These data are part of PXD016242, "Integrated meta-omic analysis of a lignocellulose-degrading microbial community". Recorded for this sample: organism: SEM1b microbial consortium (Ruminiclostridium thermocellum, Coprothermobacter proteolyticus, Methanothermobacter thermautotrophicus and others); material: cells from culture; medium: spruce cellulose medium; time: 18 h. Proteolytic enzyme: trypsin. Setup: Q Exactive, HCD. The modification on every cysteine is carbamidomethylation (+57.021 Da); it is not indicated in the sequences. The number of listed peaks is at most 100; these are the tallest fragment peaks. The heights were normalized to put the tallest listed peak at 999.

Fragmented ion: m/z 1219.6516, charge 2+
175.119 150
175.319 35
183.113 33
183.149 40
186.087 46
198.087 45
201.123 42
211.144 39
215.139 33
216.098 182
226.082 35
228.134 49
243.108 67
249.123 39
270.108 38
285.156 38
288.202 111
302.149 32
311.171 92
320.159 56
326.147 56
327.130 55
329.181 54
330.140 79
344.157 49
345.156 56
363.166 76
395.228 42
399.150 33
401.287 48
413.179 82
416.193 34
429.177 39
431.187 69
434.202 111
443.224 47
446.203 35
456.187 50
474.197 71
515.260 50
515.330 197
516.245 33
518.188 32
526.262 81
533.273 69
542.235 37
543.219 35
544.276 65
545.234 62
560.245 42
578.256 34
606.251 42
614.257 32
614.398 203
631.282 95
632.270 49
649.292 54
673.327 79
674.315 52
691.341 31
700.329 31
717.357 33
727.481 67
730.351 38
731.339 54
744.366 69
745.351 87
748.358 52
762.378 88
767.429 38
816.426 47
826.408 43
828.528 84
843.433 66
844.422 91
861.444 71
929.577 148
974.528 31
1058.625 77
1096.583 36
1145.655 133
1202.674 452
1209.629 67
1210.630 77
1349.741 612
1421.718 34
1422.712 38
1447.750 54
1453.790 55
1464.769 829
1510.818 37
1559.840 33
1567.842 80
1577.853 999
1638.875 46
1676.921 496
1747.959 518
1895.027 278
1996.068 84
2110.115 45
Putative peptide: LSQNTFAVIDFGSETTIVNILR
Reliability: 99%
Theoretical neutral mass: 2437.2853 Da; Precursor error: +1.4 ppm; Intensity explained: 78%; Cleavages seen: 20 of 21; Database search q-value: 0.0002; Protein match: Type IV pilus assembly protein PilM (Cthe_2686, A3DIV6); Measured neutral mass: 2437.289 Da; Residues the ladder does not order: L1-S2
Peak labels: 175.12: y1 +R, 288.20: y2 +L, 401.29: y3 +I, 515.33: y4 +N, 614.40: y5 +V, 727.48: y6 +I, 828.53: y7 +T, 929.58: y8 +T, 1058.63: y9 +E, 1145.66: y10 +S, 1202.67: y11 +G, 1349.74: y12 +F, 1464.77: y13 +D, 1577.85: y14 +I, 1676.92: y15 +V, 1747.96: y16 +A, 1895.03: y17 +F, 1996.07: y18 +T, 2110.12: y19 +N, 201.12: b2 +LS, 329.18: b3 +Q, 443.22: b4 +N, 544.28: b5 +T, 691.34: b6 +F, 762.38: b7 +A, 861.44: b8 +V, 974.53: b9 +I, 1447.75: y13-NH3, 1559.84: y14-H2O, 183.11: b2-H2O, 311.17: b3-H2O, 526.26: b5-H2O, 673.33: b6-H2O, 674.32: b6-NH3, 744.37: b7-H2O, 745.35: b7-NH3, 843.43: b8-H2O, 844.42: b8-NH3, 198.09: SQ-H2O internal, 215.14: TI internal, 216.10: SQ internal, 228.13: NI internal, 243.11: QN internal, 249.12: TF internal, 302.15: TFA-H2O internal, 320.16: TFA internal, 326.15: QNT-H2O internal, 330.14: SQN internal, 344.16: QNT internal, 345.16: NTF-H2O internal, 363.17: NTF internal, 431.19: SQNT internal, 434.20: NTFA internal